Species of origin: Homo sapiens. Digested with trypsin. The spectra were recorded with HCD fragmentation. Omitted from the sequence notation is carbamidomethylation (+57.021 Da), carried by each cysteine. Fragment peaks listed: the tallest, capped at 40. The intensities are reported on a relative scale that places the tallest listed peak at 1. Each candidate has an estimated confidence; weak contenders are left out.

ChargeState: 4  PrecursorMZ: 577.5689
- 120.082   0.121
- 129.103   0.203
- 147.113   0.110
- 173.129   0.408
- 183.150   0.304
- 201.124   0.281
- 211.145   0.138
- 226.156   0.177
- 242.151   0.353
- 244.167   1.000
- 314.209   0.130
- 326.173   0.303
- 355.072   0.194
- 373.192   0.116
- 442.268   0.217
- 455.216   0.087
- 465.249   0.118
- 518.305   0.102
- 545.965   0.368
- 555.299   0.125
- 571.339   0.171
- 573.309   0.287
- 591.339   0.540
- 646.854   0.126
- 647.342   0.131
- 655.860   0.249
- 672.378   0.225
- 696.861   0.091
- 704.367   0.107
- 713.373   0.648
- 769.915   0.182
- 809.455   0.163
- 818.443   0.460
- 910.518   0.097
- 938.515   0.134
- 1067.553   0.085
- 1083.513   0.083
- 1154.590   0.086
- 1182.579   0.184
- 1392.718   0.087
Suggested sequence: SLLQMVPLDEGASERPLQVPK (99%)
Modifications: none
Chemical formula: C101H171N27O32S
Calculated monoisotopic mass: 2306.2304 Da
Share of listed intensity explained: 82%
Cleavages seen: 11 of 20
Source protein: Inositol polyphosphate 5-phosphatase OCRL (OCRL, Q01968)
Taxon: Homo sapiens
Neutral mass: 2306.246 Da
Order not fixed by the main ion series: S1-L2, G11-V19
Fragment annotation: 129.10 y1-18; 147.11 y1; 173.13 a2; 183.15 int. PL-28; 201.12 b2; 211.15 int. PL; 226.16 y2-18; 242.15 int. LQ; 244.17 y2; 314.21 b3; 326.17 int. PLD; 373.19 int. LQM; 442.27 b4; 455.22 int. PLDE; 518.31 y9-18^2+; 545.97 y15^3+; 555.30 b5-18; 573.31 b5; 591.34 y11^2+; 646.85 y12-18^2+; 647.34 y12-17^2+; 655.86 y12^2+; 672.38 b6; 704.37 y13-18^2+; 713.37 y13^2+; 769.92 y14^2+; 818.44 y15^2+